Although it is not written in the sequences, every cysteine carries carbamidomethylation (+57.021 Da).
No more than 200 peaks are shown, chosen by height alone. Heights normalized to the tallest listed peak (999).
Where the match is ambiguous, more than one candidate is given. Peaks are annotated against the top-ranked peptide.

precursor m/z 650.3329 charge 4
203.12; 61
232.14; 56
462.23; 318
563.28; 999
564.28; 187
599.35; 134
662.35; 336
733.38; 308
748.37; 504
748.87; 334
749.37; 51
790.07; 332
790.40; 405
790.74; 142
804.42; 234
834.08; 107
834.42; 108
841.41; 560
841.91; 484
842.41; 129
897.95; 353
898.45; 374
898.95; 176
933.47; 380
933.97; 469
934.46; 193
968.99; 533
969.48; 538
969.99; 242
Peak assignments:
a2	203.12
y2	232.14
y4	462.23
y5	563.28
y5+i	564.28
y6	662.35
y7	733.38
b13(2+)	748.37
b13(2+)+i	748.87
b13(2+)+2i	749.37
y21(3+)	790.07
y21(3+)+i	790.40
y21(3+)+2i	790.74
y8	804.42
b14(2+)	841.41
b14(2+)+i	841.91
b14(2+)+2i	842.41
b15(2+)	897.95
b15(2+)+i	898.45
b15(2+)+2i	898.95
b16(2+)	933.47
b16(2+)+i	933.97
b17(2+)	968.99
b17(2+)+i	969.48
b17(2+)+2i	969.99
Best hit: VMTPRPVADREQDWLAAVTTEGR - highly likely, 90%
Chemical formula: C111H180N34O36S
Calculated monoisotopic mass: 2597.3020 Da
Precursor error: +0.2 ppm
Bonds covered: 9 of 22
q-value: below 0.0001
Source protein: DNA topoisomerase 4 subunit A (parC, Q88DB5)
Position in protein: 637-659

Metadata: The analysed material came from Pseudomonas putida KT2440. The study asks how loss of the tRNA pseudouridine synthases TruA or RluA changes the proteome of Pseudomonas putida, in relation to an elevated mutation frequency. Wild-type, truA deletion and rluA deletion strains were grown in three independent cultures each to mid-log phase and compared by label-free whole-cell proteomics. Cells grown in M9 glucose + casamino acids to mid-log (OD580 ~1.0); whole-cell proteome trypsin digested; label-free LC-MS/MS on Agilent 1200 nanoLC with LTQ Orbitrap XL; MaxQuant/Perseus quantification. Sample conditions: strain: PaW85 (KT2440 isogenic); material: whole cells; genotype: wild type; medium: M9 glucose + casamino acids; time: mid-log phase. Digestion enzyme: trypsin. The mass spectrometer was LTQ Orbitrap XL.